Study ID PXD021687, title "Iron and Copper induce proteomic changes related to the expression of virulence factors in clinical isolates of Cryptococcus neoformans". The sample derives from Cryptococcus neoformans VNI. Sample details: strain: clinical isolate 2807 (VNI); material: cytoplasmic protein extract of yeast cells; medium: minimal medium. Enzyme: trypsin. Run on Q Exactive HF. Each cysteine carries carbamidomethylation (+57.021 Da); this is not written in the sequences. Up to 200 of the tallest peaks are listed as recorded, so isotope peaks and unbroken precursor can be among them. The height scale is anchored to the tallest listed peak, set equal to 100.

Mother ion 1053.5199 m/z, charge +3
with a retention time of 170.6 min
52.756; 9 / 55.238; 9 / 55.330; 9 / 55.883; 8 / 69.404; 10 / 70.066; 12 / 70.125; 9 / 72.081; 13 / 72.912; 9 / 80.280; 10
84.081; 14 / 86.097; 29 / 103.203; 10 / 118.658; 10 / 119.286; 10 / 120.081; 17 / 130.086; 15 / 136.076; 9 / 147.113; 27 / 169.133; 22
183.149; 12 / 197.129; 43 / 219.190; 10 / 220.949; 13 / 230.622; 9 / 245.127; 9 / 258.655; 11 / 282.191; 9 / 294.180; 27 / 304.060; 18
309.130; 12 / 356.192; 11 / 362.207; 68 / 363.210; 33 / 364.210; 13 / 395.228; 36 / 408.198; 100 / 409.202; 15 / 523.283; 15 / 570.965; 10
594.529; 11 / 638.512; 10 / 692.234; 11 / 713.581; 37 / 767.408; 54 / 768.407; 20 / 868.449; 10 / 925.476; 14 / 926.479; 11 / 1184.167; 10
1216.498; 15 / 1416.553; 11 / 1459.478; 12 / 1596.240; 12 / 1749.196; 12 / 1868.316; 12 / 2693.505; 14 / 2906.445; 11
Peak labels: 70.066 imm. P, 72.081 imm. V, 84.081 imm. K-NH3, 86.097 imm. L/I, 120.081 imm. F, 130.086 y1-NH3+, 136.076 imm. Y, 147.113 y1+, 169.133 int VP-CO, 197.129 int VP, 245.127 int PF, 294.180 y2+, 309.130 b4+, 395.228 y3+, 408.198 b5+, 409.202 b5+ M+1, 523.283 y4+, 767.408 y6+, 768.407 y6+ M+1, 868.449 y7+, 925.476 y8+, 926.479 y8+ M+1
Candidate peptides: {"GGHGVPLSNFMNAQYFATVELGTPFQTFK": "90%"}
PTMs: none
Monoisotopic mass: 3157.5331 Da
Intensity explained: 51%
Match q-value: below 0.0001
Protein match: Saccharopepsin (CNAG_00581, J9VH59)
Species: Cryptococcus neoformans
Precursor neutral mass: 3157.538 Da
Residues whose order the peaks leave open: G1-G4, P6-L21, P24-F25